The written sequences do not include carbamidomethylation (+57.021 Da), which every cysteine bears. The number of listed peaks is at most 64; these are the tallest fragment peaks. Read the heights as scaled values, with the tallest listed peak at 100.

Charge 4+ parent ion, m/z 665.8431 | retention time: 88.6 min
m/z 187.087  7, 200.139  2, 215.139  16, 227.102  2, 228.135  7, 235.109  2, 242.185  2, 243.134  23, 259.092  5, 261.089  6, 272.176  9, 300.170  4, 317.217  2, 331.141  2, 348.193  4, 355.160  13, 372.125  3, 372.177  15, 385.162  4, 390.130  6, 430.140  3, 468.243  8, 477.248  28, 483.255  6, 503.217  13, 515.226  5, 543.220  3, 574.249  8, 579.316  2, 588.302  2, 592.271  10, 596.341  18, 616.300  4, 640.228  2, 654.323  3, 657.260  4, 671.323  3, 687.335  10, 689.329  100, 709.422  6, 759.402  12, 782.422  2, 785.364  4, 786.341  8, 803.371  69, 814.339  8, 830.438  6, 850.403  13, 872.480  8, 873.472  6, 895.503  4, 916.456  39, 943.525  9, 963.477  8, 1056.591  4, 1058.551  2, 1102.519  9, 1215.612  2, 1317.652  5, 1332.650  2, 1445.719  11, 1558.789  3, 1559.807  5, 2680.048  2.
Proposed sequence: IEEMLAYLKPEQLWINPDCGLK
ID confidence: confident
Modifications: only the fixed ones
Molecular formula: C121H190N28O35S2
Explained intensity: 79%
Backbone bonds with an ion: 16 of 21
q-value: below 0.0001
Organism: Sordaria macrospora
Order taken from the database: I1-E2, K9-E11, G20-K22
What each peak is:
| m/z | ion |
|---|---|
| 200.139 | int IN-CO |
| 215.139 | a2 |
| 227.102 | int PE |
| 228.135 | int IN |
| 235.109 | int AY |
| 242.185 | y2-H2O |
| 243.134 | b2 |
| 259.092 | int EE |
| 261.089 | int EM |
| 272.176 | int LW-CO |
| 300.170 | int LW |
| 317.217 | y3 |
| 331.141 | int CGL |
| 348.193 | int LAY |
| 355.160 | int PEQ |
| 372.177 | b3 |
| 390.130 | int EEM |
| 430.140 | int PDCG |
| 468.243 | int PEQL |
| 477.248 | y4 |
| 483.255 | int KPEQ |
| 503.217 | b4 |
| 543.220 | int PDCGL |
| 588.302 | a5 |
| 592.271 | y5 |
| 616.300 | b5 |
| 654.323 | int PEQLW |
| 671.323 | y6-H2O |
| 687.335 | b6 |
| 689.329 | y6 |
| 785.364 | y7-H2O |
| 786.341 | y7-NH3 |
| 803.371 | y7 |
| 850.403 | b7 |
| 916.456 | y8 |
| 963.477 | b8 |
| 1102.519 | y9 |
| 1215.612 | y10 |
| 1317.652 | b11 |
| 1445.719 | b12 |
| 1558.789 | b13 |

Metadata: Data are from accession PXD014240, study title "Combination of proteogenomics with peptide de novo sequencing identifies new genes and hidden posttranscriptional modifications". The sample comes from Sordaria macrospora. The sample: strain: R19027 (wild type); genotype: wild type; genome: PRJNA391581; material: mycelium; time: 7 days; medium: BMM liquid medium; method: trypsin digestion, pH 8. Proteins were digested with trypsin.